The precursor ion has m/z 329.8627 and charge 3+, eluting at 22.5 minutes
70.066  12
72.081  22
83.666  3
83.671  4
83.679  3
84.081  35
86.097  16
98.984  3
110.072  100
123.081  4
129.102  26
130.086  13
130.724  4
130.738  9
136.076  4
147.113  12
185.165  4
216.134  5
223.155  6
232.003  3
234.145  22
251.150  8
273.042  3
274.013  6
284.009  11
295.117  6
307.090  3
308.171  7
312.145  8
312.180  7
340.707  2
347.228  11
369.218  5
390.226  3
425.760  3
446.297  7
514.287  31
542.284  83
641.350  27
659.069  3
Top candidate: HLGPHVISK, 99%
Calculated mass: 986.5661 Da
Precursor mass error: +0.1 ppm
Explained intensity: 83%
Organism: Homo sapiens
Peak labels: y1 = 147.11, y2 = 234.15, y3 = 347.23, y4 = 446.30, y6²⁺ = 340.71, y7²⁺ = 369.22, y8²⁺ = 425.76, b2 = 251.15, b3 = 308.17, b5 = 542.28, b6 = 641.35, y1-H2O = 129.10, y1-NH3 = 130.09, y2-H2O = 216.13, a2 = 223.16, a5 = 514.29, Imm-P = 70.07, Imm-V = 72.08, Imm-K-NH3 = 84.08, Imm-L/I = 86.10, Imm-H = 110.07

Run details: The sample under study is from Homo sapiens. Experimental condition: material: leukemic blasts; clinical group: acute myeloid leukemia; extract: MHC class I peptides. The peptides went into the measurement without being digested by a protease. Tandem mass spectra were obtained on Q Exactive HF.